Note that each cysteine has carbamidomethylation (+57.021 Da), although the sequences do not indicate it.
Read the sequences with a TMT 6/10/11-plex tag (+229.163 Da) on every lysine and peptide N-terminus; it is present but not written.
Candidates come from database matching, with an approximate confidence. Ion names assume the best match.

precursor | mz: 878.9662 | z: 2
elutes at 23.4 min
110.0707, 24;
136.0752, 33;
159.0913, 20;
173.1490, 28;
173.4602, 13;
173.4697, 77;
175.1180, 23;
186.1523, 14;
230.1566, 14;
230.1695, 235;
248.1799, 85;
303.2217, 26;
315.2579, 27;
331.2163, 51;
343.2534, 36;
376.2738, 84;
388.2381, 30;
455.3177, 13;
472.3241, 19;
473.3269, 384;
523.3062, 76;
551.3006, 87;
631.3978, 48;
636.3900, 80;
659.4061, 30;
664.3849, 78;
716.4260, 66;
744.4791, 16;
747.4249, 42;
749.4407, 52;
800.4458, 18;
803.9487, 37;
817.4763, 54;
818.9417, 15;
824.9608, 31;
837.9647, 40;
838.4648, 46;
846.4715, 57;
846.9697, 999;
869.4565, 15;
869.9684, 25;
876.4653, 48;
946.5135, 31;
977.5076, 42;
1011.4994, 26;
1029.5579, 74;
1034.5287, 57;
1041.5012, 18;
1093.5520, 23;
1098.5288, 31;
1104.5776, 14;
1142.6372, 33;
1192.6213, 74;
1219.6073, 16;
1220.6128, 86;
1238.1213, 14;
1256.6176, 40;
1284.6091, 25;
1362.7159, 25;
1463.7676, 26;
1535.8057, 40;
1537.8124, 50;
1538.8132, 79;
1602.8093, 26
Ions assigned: 846.9697 precursor-CH4SO++, 473.3269 y2+, 230.1695 intact tag, 551.3006 b3+, 1220.6128 b9-CH4SO+, 376.2738 y1+, 636.3900 a4+, 664.3849 b4+, 523.3062 a3+, 1029.5579 y7-CH4SO+, 716.4260 y4+, 1034.5287 b8-CH4SO+, 817.4763 y5+, 331.2163 b1+, 876.4653 b6-CH4SO+, 747.4249 b5-CH4SO+, 977.5076 b7-CH4SO+, 1256.6176 a9+, 136.0752 imm. Y, 1142.6372 y8-CH4SO+, 946.5135 y6+, 1098.5288 b8+, 659.4061 y3+, 388.2381 b2+, 303.2217 a1+, 1362.7159 y10-CH4SO+, 869.9684 precursor-H2O++, 1284.6091 b9+, 1093.5520 y7+, 159.0913 imm. W, 800.4458 y5-NH3+, 1041.5012 b7+, 455.3177 y2-H2O+
Proposed peptide: TGYIM[+15.9949]ETGWPK
Confidence: 99%
Chemical formula: C75[13C]8H127N15[15N]2O22S | Monoisotopic mass: 1755.9271 Da | Precursor error: -5.3 ppm | Bonds covered: 10 of 10 | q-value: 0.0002 | Source protein: Probable beta-glucosidase btgE (CTHT_0059730, G0SEU4) | Residues: 482-492

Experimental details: Taxonomy: Thermochaetoides thermophila. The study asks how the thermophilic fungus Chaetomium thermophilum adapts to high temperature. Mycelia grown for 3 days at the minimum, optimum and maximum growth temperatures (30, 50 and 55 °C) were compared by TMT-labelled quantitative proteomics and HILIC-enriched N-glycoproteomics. Sample conditions: strain: CGMCC 3.17990; material: mycelium; medium: CCM medium; time: 3 days growth; temperature: 30, 50 and 55 °C mixed in one TMT set; fraction: 10. Protease used: trypsin. These are HCD spectra acquired on Q Exactive Plus.